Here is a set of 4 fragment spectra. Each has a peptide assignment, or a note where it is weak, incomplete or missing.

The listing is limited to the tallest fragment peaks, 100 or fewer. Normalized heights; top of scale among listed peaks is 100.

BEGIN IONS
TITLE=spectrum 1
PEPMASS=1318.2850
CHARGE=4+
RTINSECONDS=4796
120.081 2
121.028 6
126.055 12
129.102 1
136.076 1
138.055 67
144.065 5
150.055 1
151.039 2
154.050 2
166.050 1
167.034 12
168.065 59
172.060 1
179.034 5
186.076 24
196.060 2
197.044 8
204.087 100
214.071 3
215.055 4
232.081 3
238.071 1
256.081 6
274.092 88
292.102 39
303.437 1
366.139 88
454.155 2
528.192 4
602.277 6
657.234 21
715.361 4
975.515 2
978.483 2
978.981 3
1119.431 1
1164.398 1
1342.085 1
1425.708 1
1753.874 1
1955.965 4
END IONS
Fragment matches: -
First choice: none found

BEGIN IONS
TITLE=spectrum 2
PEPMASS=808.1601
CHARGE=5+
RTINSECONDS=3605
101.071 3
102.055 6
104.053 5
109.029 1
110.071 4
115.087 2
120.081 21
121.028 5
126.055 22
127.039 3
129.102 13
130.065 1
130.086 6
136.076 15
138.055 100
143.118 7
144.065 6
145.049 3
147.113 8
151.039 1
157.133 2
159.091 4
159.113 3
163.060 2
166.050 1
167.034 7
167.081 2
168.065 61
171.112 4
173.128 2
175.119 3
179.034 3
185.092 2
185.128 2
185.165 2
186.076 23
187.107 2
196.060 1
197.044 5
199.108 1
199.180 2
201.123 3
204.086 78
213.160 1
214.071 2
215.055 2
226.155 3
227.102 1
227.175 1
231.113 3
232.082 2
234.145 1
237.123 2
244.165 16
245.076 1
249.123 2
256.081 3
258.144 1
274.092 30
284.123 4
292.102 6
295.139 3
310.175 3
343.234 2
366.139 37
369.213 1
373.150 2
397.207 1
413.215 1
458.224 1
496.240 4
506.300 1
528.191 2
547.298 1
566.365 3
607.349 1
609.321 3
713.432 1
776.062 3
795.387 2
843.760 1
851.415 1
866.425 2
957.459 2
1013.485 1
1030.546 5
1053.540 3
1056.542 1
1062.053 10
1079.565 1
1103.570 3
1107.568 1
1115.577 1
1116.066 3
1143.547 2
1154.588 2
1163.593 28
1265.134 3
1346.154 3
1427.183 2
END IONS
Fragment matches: -
First choice: unassigned

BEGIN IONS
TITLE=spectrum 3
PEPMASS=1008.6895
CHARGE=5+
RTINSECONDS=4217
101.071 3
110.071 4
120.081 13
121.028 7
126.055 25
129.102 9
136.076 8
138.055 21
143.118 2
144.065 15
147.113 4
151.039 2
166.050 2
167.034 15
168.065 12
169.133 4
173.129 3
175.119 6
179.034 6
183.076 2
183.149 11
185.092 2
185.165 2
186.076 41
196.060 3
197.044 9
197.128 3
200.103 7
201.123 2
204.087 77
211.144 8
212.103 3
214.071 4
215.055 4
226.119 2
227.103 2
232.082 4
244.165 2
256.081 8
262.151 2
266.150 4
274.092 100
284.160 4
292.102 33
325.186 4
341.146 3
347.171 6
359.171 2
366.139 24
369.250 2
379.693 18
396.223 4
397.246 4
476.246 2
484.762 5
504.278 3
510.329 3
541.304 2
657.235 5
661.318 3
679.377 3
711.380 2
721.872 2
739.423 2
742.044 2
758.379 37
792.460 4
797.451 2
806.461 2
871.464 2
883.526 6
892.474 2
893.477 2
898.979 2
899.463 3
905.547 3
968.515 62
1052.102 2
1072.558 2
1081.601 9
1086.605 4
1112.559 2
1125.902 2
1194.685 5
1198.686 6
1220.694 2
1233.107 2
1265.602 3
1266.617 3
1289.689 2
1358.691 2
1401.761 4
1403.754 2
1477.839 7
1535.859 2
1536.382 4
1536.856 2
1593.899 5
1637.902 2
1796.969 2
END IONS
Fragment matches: -
First choice: unidentified

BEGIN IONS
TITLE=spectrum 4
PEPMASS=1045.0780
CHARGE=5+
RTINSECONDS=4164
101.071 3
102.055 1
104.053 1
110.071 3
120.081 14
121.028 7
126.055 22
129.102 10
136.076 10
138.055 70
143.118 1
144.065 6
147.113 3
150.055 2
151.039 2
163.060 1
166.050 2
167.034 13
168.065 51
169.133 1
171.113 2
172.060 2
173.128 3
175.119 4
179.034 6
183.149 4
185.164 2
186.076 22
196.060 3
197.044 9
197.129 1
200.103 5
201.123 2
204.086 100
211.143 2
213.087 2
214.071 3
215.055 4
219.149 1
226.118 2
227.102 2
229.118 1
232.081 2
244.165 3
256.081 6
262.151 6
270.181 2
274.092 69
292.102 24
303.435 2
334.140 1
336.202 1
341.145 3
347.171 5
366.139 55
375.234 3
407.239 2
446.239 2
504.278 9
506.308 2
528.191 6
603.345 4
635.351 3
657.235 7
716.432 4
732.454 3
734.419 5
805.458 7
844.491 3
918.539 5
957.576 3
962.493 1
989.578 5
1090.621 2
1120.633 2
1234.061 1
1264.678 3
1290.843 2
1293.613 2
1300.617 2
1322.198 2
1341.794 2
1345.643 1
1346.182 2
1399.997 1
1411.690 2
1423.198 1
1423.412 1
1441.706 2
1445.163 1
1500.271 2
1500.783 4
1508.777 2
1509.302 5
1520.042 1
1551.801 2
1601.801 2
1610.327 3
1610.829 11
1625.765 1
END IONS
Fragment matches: 175.119 (y1+ +R); 262.151 (y2+ +S); 375.234 (y3+ +I); 504.278 (y4+ +E); 603.345 (y5+ +V); 716.432 (y6+ +L); 844.491 (y7+ +Q); 957.576 (y8+ +L); 1120.633 (y9+ +Y); 1264.678 (y11+ +GS); 336.202 (b3+ +VVH); 407.239 (b4+ +A); 506.308 (b5+ +V); 635.351 (b6+ +E); 734.419 (b7+ +V); 805.458 (b8+ +A); 918.539 (b9+ +L); 989.578 (b10+ +A); 1090.621 (b11+ +T); 1551.801 (b15+); 138.055 (oxonium HexNAc fragment); 144.065 (oxonium HexNAc fragment); 168.065 (oxonium HexNAc-2H2O); 186.076 (oxonium HexNAc-H2O); 204.086 (oxonium HexNAc); 274.092 (oxonium NeuAc-H2O); 292.102 (oxonium NeuAc); 366.139 (oxonium HexHexNAc); 528.191 (oxonium Hex2HexNAc); 657.235 (oxonium HexHexNAcNeuAc); 1508.777 (Y0++); 1610.327 (Y1++); 143.118 (AV-CO internal); 171.113 (AV internal); 173.128 (IS-CO internal); 201.123 (IS internal); 229.118 (VE internal); 101.071 (immonium Q); 102.055 (immonium E); 110.071 (immonium H); 120.081 (immonium F); 136.076 (immonium Y)
First choice: VVHAVEVALATFNAESN(+2204.77)GSYLQLVEISR
Estimated confidence: 90%
Lower-ranked matches: none in contention
Mods: an N-glycan of composition HexNAc4Hex5NeuAc2 on N17
Monoisotopic mass: 5220.3390 Da
Bond coverage: 20 of 27
From protein: Alpha-2-HS-glycoprotein (AHSG, P12763)

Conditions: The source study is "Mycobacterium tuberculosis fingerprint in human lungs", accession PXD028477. Species in the dataset: Homo sapiens and Mycobacterium tuberculosis H37Rv. The proteins were cleaved with trypsin. Instrument for these spectra: Q Exactive HF-X.